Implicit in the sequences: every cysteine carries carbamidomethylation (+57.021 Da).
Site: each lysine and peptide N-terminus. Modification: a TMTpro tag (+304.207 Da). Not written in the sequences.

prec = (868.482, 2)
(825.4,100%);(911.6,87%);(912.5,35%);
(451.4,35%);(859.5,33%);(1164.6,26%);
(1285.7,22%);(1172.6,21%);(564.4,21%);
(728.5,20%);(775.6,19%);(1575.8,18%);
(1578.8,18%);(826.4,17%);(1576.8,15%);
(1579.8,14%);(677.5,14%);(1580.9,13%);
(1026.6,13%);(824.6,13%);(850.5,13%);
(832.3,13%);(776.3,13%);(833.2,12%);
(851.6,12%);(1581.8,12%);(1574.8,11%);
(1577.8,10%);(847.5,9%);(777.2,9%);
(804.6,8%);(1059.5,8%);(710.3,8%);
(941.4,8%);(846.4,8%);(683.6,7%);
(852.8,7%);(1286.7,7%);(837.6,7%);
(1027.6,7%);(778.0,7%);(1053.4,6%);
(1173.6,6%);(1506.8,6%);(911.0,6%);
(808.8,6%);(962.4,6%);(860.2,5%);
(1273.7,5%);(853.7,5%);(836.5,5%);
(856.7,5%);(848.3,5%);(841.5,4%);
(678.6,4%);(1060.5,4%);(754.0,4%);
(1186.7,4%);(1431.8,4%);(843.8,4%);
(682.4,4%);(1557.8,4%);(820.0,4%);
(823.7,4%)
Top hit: GTSCN[+0.9840]SFLLK (high, 99%)
Mods: deamidation on N5; Calculated monoisotopic mass: 1734.9472 Da; Explained intensity: 50%; Bond coverage: 8 of 9; From protein: Cocaine- and amphetamine-regulated transcript protein (Cartpt, P49192); Protein positions: 118-127; Neutral mass: 1734.949 Da; Residues the ladder does not order: G1-T2
Assignments:
(825.4,100%) = b5;(911.6,87%) = y5;(912.5,35%) = ?;
(451.4,35%) = y1;(859.5,33%) = p-H2O^2;(1164.6,26%) = ?;
(1285.7,22%) = b9;(1172.6,21%) = b8;(564.4,21%) = y2;
(728.5,20%) = ?;(775.6,19%) = ?;(1575.8,18%) = ?;
(1578.8,18%) = ?;(826.4,17%) = b5 13C;(1576.8,15%) = ?;
(1579.8,14%) = ?;(677.5,14%) = y3;(1580.9,13%) = ?;
(1026.6,13%) = y6;(824.6,13%) = y4;(850.5,13%) = ?;
(832.3,13%) = ?;(776.3,13%) = ?;(833.2,12%) = ?;
(851.6,12%) = ?;(1581.8,12%) = ?;(1574.8,11%) = ?;
(1577.8,10%) = ?;(847.5,9%) = ?;(777.2,9%) = ?;
(804.6,8%) = ?;(1059.5,8%) = b7;(710.3,8%) = b4;
(941.4,8%) = ?;(846.4,8%) = ?;(683.6,7%) = ?;
(852.8,7%) = ?;(1286.7,7%) = b9 13C;(837.6,7%) = ?;
(1027.6,7%) = y6 13C;(778.0,7%) = ?;(1053.4,6%) = ?;
(1173.6,6%) = b8 13C;(1506.8,6%) = ?;(911.0,6%) = ?;
(808.8,6%) = ?;(962.4,6%) = ?;(860.2,5%) = ?;
(1273.7,5%) = y8;(853.7,5%) = ?;(836.5,5%) = ?;
(856.7,5%) = ?;(848.3,5%) = ?;(841.5,4%) = ?;
(678.6,4%) = y3 13C;(1060.5,4%) = b7 13C;(754.0,4%) = ?;
(1186.7,4%) = y7;(1431.8,4%) = ?;(843.8,4%) = ?;
(682.4,4%) = a4;(1557.8,4%) = ?;(820.0,4%) = ?;
(823.7,4%) = ?

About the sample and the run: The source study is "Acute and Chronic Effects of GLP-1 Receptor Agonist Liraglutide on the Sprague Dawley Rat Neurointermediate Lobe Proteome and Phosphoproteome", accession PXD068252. The analysed material came from Rattus norvegicus. The sample was digested using trypsin. Run on Orbitrap Fusion Lumos, fragmented with CID. MS2 resolution: low (0.5 m/z tolerance).